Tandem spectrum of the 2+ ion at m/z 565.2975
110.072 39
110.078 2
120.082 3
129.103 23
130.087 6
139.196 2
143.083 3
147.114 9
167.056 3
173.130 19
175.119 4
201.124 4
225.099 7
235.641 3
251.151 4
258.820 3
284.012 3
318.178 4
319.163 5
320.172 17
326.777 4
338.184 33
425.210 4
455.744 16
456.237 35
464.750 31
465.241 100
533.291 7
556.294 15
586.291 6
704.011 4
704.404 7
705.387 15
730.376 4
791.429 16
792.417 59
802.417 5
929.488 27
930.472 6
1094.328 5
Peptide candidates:
1) [+42.0106]-SAHQVARYR (doubtful, 35%)
2) something else (leaning, 65%)
Measured neutral mass: 1128.580 Da
Peak assignments:
b7	792.42
imm H	110.07
y2	338.18
y7	929.49
y2-H2O	320.17
precursor-H2O(2+)	556.29
y1	175.12

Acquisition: This one is from Homo sapiens. Enzyme used for proteolysis: trypsin. Fragmentation mode: HCD.